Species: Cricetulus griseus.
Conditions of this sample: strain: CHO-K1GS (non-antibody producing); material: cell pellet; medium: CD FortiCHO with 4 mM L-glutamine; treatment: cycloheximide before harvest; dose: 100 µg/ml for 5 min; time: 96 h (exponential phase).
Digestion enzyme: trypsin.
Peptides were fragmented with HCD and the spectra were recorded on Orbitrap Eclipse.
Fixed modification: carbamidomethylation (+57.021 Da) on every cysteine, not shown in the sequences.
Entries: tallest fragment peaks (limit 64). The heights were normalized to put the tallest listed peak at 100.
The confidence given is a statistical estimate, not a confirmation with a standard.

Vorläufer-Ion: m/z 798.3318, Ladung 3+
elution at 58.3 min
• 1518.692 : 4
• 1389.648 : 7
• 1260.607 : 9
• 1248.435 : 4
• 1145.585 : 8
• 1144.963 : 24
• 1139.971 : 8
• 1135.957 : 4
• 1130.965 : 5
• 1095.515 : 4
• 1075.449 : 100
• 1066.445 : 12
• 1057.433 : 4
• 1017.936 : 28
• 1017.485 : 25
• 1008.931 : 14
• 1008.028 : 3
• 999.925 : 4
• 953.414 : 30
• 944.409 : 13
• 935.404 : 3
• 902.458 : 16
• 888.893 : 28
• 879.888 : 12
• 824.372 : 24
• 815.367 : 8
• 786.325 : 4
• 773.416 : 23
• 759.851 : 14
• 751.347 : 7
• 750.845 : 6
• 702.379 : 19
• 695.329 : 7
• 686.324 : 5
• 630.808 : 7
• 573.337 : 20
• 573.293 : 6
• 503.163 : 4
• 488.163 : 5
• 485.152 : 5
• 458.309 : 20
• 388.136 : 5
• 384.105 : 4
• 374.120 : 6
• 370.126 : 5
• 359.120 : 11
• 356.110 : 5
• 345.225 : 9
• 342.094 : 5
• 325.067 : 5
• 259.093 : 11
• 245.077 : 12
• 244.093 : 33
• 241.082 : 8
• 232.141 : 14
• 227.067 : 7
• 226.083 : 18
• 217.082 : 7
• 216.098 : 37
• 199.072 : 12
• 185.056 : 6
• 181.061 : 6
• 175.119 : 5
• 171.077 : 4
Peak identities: y1 (175.119) | a2 (216.098) | internal ED-CO (217.082) | b2-H2O (226.083) | b2-NH3 (227.067) | y2 (232.141) | internal EE-H2O (241.082) | b2 (244.093) | internal ED (245.077) | internal EE (259.093) | b3-NH3 (342.094) | y3 (345.225) | internal EDE-H2O (356.110) | b3 (359.120) | internal EEE-H2O (370.126) | internal EDE (374.120) | internal EEE (388.136) | y4 (458.309) | b4 (488.163) | internal EDEE (503.163) | y10++ (573.293) | y5 (573.337) | y11++ (630.808) | y12-H2O++ (686.324) | y12++ (695.329) | y6 (702.379) | y13-H2O++ (750.845) | y13-H2O++ 13C (751.347) | y13++ (759.851) | y7 (773.416) | y14-H2O++ (815.367) | y14++ (824.372) | y15-H2O++ (879.888) | y15++ (888.893) | y8 (902.458) | y16-H2O++ (944.409) | y16++ (953.414) | y17-H2O++ (1008.931) | y9 (1017.485) | y17++ (1017.936) | y18-H2O++ (1066.445) | y18++ (1075.449) | y19-H2O++ (1130.965) | y19++ (1139.971) | y10 (1145.585) | y11 (1260.607) | y12 (1389.648) | y13 (1518.692)
Best hit: NEDEEEEEEDKDEAEDLLGR
ID confidence: confident
Modifications: none | Elemental formula: C94H145N25O48 | Error: +2.6 ppm | Explained intensity: 88% | Cleavages seen: 19 of 19